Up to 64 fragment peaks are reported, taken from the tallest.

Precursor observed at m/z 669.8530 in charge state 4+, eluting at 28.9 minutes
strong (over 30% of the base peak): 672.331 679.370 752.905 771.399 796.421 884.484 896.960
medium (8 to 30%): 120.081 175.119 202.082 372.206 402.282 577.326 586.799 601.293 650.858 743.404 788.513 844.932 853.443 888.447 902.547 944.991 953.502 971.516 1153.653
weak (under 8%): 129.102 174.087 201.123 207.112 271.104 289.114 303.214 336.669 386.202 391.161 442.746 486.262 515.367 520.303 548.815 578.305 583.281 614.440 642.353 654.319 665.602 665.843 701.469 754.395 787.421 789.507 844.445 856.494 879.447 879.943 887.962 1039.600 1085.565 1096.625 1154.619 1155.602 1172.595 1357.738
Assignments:
175.12,y1 +R
303.21,y2 +K
402.28,y3 +V
515.37,y4 +I
614.44,y5 +V
701.47,y6 +S
902.55,y8 +NS
1039.60,y9 +H
520.30,y9++
1096.63,y10 +G
548.82,y10++
1153.65,y11 +G
577.33,y11++
650.86,y12++ +F
1357.74,y13 +G
679.37,y13++
752.91,y14++ +F
796.42,y15++ +S
853.44,y16++ +N
896.96,y17++ +S
953.50,y18++ +L
486.26,b4
601.29,b5 +D
672.33,b6 +A
336.67,b6++
771.40,b7 +V
386.20,b7++
884.48,b8 +L
442.75,b8++
971.52,b9 +S
1085.57,b10 +N
1172.60,b11 +S
586.80,b11++
642.35,y12-NH3++
787.42,y15-H2O++
844.45,y16-H2O++
844.93,y16-NH3++
887.96,y17-H2O++
888.45,y17-NH3++
944.99,y18-NH3++
583.28,b5-H2O
654.32,b6-H2O
743.40,a7
856.49,a8
665.60,precursor-NH3++++
174.09,int(SN-CO)
201.12,int(LS)
202.08,int(SN)
271.10,int(SNS-H2O)
289.11,int(SNS)
120.08,F immonium
Peptide: ETRVDAVLSNSFGFGGHNSSVIVKR
Assignment confidence: 0.99
Calculated monoisotopic mass: 2675.3780 Da | Explained intensity: 92% | Bonds covered: 20 of 24 | Measured neutral mass: 2675.383 Da

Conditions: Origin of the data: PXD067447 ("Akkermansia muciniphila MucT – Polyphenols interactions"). In terms of species, the sample is from Akkermansia muciniphila ATCC BAA-835. Conditions of this sample: strain: MucT (ATCC BAA-835); material: cells; medium: basal medium; treatment: vehicle control; time: 21 h. Enzyme used for proteolysis: trypsin. The peptide ions were fragmented by HCD; the mass spectrometer was Orbitrap Exploris 480.